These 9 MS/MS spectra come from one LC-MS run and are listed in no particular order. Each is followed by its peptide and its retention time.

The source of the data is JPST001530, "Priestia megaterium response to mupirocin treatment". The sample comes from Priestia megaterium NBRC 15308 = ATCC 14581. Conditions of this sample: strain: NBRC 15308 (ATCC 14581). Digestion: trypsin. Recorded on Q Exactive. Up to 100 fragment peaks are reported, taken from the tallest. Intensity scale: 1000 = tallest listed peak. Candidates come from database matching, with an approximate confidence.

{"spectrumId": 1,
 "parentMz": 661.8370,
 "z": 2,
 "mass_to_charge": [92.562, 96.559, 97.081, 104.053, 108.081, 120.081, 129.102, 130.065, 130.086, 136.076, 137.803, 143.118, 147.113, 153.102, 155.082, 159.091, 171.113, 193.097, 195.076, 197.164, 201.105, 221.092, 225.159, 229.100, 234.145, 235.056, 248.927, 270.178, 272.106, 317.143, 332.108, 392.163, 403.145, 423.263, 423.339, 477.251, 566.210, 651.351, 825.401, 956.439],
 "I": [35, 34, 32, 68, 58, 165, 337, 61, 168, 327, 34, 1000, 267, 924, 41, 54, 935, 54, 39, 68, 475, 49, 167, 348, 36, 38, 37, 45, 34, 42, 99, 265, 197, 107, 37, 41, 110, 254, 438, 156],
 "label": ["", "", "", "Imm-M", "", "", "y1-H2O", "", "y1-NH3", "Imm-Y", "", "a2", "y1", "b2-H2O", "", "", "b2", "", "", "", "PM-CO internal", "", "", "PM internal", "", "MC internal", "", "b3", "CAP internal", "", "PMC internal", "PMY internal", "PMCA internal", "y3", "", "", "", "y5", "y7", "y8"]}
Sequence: GIVPMCAPMYIK, probability 99%
Retention time: 85.6 min

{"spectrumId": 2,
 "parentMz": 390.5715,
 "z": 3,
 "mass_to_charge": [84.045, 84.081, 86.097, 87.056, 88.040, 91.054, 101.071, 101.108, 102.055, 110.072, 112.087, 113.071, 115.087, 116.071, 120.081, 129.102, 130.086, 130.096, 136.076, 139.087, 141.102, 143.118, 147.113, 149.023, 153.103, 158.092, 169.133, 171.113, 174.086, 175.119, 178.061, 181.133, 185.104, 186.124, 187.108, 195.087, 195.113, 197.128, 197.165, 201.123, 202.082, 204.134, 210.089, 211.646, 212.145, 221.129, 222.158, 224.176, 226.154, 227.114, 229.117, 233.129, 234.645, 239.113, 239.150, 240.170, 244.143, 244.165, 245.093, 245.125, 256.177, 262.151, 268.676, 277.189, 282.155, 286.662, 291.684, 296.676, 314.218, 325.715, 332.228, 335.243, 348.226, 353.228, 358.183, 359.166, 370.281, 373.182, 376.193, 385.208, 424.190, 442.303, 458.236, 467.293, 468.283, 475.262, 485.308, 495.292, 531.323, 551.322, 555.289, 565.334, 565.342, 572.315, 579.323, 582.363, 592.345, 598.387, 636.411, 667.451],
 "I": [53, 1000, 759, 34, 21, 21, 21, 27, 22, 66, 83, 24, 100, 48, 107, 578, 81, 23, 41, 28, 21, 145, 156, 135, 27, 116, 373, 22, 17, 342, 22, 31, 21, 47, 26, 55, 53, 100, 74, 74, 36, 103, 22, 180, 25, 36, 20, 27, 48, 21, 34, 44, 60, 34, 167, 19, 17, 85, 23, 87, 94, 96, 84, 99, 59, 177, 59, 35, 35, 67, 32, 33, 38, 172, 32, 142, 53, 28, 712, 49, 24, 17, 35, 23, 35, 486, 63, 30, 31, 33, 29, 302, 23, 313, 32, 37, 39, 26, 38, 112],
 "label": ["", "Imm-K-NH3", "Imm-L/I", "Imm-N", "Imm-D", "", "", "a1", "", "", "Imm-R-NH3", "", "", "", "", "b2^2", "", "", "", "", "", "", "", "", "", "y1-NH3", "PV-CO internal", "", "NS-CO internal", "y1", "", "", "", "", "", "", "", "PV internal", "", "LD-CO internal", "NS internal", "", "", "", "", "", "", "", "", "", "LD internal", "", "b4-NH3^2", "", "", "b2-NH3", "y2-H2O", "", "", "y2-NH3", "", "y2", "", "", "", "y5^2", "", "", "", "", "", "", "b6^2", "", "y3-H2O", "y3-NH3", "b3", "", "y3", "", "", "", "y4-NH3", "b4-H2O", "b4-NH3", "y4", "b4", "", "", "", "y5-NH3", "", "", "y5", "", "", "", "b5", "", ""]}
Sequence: KKLDLPVNSR, probability 99%
Retention time: 16.7 min

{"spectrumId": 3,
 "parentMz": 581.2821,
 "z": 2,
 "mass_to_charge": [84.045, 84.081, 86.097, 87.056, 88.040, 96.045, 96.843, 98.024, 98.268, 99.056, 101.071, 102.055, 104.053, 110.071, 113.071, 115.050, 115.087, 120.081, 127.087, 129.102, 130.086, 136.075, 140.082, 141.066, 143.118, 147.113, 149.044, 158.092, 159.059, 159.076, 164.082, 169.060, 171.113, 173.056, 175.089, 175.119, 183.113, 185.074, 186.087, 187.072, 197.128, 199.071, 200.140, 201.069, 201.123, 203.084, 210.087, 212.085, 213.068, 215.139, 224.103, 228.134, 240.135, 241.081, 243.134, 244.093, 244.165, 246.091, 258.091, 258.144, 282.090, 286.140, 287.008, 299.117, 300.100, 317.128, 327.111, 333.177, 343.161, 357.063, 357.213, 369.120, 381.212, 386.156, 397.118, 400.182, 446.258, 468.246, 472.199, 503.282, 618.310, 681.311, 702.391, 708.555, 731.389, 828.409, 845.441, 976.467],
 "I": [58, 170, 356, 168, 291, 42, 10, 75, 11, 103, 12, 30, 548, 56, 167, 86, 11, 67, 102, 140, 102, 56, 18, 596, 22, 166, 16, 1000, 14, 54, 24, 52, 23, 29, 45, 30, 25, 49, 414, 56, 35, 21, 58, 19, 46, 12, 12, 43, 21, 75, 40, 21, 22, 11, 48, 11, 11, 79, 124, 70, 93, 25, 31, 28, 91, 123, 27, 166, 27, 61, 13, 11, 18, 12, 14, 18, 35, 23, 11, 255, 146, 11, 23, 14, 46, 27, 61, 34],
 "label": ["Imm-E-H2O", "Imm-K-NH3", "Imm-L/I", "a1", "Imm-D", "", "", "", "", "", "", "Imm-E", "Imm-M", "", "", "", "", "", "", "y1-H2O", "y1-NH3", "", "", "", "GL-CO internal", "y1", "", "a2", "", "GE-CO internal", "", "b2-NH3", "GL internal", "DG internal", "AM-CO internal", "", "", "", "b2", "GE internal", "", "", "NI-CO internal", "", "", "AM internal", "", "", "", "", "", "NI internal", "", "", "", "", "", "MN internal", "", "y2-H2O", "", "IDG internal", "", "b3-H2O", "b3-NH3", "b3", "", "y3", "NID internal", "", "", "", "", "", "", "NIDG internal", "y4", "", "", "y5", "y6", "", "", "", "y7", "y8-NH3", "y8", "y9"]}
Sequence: NAMNIDGLGEK, probability 99%
Retention time: 41.8 min

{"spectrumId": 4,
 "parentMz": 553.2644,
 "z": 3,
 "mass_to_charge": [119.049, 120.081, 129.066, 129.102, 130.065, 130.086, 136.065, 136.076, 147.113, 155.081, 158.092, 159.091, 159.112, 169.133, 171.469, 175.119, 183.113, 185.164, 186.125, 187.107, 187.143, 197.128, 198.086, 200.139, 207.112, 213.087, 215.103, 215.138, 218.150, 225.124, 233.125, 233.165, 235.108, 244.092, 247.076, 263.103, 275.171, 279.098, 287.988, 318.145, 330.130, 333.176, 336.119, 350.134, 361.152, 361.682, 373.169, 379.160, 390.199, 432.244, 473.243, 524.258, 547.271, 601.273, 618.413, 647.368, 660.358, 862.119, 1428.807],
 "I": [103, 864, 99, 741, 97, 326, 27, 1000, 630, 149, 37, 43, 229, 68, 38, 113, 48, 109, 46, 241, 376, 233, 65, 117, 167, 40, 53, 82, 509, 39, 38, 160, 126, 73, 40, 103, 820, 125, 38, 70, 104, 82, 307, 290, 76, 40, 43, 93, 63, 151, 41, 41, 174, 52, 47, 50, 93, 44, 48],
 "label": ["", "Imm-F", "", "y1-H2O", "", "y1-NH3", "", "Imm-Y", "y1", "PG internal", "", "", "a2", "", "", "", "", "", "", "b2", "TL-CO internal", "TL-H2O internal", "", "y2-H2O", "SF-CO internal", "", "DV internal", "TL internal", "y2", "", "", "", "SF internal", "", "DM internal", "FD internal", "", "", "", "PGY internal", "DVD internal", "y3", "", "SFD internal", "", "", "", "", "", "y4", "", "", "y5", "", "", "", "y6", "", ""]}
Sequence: VSFDMPGYTLDVDAK, probability 99%
Retention time: 90.8 min

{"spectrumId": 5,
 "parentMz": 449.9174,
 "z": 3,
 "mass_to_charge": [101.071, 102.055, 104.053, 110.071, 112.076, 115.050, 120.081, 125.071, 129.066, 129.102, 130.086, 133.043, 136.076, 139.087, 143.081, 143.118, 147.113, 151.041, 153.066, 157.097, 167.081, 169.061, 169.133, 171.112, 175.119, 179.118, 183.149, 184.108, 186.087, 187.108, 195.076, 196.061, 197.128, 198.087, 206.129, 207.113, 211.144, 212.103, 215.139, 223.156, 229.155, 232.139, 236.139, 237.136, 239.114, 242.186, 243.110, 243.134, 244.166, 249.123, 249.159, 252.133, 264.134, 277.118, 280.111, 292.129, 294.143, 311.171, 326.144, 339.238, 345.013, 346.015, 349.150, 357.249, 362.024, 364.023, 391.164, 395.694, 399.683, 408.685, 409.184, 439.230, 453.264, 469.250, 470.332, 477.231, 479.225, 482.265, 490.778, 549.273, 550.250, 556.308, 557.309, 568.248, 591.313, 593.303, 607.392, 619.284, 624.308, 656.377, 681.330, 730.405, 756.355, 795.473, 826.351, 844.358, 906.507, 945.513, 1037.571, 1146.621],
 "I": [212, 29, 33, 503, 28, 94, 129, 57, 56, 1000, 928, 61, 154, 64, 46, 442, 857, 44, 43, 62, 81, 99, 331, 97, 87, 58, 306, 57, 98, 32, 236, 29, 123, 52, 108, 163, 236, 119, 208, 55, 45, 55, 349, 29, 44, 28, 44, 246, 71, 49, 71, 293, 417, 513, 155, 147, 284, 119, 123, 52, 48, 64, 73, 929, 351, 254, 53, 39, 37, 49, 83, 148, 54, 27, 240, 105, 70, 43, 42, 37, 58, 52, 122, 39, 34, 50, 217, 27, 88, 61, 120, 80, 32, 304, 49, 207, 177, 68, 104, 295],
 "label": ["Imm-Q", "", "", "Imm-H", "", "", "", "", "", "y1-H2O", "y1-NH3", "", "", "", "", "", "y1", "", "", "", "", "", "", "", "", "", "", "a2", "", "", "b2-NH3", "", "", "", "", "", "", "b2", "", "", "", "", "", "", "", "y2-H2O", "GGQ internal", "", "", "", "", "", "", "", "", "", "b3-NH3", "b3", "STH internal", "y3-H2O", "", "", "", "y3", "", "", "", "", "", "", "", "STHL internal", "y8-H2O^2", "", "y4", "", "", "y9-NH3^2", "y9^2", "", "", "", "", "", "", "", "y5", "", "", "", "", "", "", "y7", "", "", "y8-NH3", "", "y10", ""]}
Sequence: NPVGGQSTHLPLK, probability 99%
Retention time: 23.0 min

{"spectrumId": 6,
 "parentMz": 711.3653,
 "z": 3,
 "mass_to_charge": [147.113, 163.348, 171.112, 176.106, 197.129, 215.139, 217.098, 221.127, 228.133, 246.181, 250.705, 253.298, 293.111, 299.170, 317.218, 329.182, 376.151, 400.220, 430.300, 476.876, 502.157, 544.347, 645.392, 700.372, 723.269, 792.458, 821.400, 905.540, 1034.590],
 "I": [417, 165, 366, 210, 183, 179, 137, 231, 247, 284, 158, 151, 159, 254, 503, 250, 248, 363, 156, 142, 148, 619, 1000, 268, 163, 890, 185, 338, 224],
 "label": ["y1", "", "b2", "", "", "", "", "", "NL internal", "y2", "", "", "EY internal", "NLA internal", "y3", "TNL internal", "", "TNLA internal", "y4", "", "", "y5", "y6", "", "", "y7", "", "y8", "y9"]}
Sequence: VAEYTEEYIELFTNLAVK, probability 99%
Retention time: 105.4 min

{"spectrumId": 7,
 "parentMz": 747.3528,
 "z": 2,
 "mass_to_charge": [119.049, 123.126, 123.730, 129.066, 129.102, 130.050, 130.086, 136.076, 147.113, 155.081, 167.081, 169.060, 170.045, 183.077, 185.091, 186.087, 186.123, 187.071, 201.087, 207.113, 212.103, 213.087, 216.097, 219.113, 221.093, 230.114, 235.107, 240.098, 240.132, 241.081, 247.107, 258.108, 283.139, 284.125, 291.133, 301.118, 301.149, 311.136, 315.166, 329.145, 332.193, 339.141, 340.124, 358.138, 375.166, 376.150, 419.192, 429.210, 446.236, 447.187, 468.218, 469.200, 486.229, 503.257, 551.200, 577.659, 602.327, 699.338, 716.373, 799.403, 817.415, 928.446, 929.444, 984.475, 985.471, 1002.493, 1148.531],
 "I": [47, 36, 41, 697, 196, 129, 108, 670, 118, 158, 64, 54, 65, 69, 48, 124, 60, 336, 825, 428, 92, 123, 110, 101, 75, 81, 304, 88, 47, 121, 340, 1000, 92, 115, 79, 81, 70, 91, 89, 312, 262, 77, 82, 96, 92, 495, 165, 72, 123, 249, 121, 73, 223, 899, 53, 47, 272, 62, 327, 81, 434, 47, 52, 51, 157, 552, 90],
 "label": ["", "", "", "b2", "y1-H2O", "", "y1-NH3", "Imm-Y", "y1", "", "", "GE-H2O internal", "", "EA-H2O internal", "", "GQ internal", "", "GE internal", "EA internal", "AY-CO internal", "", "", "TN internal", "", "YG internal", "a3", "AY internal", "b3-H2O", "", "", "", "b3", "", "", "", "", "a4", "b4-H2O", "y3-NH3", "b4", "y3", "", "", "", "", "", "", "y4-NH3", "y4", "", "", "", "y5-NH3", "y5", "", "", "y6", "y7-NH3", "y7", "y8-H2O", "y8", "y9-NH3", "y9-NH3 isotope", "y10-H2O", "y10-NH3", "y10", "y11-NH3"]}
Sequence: AGEAYGQTNVGNGQK, probability 99%
Retention time: 16.5 min

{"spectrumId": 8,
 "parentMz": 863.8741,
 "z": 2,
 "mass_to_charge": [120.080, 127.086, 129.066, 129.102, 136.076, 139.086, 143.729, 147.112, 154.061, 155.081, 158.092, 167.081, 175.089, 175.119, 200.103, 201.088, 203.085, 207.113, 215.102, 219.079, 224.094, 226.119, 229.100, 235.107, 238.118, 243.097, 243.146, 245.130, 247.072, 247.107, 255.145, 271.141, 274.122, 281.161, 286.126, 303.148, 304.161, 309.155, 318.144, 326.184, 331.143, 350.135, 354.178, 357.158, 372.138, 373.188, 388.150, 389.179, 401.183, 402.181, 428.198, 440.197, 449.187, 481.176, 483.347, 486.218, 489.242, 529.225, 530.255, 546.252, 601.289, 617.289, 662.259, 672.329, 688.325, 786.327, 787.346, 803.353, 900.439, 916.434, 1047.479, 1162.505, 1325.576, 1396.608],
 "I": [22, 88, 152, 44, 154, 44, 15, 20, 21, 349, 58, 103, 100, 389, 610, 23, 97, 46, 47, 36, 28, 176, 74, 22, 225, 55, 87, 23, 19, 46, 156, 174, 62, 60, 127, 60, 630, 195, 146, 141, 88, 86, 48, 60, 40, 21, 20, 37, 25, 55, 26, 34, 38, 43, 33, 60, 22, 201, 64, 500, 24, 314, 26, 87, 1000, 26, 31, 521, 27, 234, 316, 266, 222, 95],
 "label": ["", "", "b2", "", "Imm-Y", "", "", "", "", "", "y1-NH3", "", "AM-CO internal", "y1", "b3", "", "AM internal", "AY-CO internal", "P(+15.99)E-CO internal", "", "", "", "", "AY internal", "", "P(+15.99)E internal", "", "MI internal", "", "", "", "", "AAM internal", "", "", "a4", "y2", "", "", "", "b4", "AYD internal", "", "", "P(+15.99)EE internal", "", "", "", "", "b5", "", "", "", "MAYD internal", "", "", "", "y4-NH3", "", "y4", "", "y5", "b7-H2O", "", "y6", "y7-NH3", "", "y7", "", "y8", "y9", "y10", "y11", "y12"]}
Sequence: GAAMAYDMIDAAP(+15.99)EER, probability 99%
Retention time: 61.5 min

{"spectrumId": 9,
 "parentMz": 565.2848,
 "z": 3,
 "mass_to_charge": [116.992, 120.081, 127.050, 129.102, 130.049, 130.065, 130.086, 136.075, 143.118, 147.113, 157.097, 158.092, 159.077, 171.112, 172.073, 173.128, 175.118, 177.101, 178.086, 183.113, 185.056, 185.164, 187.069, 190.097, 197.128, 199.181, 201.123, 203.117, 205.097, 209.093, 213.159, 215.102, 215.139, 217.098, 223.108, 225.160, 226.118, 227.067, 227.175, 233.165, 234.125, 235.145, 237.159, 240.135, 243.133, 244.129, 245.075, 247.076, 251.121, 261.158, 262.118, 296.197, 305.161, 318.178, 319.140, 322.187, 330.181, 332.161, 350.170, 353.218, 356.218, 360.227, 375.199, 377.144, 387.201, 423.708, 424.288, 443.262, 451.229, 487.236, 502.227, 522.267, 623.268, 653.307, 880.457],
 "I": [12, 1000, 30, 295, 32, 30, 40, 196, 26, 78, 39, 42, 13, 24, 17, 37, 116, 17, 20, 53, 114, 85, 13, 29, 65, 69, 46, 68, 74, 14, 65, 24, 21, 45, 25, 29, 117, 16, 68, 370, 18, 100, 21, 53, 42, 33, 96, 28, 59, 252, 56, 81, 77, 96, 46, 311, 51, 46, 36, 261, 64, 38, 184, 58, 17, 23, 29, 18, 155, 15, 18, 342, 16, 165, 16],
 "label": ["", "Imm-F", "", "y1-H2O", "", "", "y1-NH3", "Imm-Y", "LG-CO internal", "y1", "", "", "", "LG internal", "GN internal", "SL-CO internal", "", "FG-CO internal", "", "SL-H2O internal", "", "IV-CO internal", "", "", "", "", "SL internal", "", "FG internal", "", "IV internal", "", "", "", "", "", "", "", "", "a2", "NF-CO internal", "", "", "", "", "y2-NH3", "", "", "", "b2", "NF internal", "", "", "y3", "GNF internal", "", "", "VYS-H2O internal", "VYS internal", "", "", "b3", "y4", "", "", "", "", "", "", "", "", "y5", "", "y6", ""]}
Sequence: FIVYSLGNFMFGGNK, probability 99%
Retention time: 102.2 min